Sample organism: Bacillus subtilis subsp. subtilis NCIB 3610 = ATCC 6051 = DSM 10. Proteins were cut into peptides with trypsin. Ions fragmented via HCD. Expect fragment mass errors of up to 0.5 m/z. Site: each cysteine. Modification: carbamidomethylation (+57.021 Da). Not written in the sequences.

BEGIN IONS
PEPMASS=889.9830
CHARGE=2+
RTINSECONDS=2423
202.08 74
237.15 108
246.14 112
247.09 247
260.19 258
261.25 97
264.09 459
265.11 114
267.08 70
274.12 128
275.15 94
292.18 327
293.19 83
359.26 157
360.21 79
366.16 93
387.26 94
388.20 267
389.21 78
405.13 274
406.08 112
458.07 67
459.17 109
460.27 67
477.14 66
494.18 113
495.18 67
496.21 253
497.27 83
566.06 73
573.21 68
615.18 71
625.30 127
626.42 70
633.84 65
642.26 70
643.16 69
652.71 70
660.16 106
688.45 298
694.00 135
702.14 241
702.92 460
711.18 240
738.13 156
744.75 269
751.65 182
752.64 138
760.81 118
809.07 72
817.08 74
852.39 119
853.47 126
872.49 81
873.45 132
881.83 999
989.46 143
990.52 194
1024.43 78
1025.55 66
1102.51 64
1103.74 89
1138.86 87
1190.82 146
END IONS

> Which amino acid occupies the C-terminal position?
Lysine [K].

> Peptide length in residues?
15 residues long.

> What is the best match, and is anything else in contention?
QYLANSLHNIEHVLK
ID confidence: 99%
Other candidates: none in contention

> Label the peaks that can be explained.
{"260.19": "y2", "264.09": "a2", "274.12": "b2-H2O", "292.18": "b2", "359.26": "y3", "387.26": "b3-H2O", "388.20": "b3-NH3", "389.21": "b3-NH3 isotope", "405.13": "b3", "458.07": "b4-H2O", "459.17": "b4-NH3", "496.21": "y4", "497.27": "y4 isotope", "573.21": "b5-NH3", "625.30": "y5", "642.26": "b11++", "660.16": "b6-NH3", "852.39": "y7", "881.83": "parent-NH3++", "989.46": "y8", "1024.43": "b9-NH3", "1102.51": "y9"}

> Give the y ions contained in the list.
y2, y3, y4, y5, y7, y8 and y9.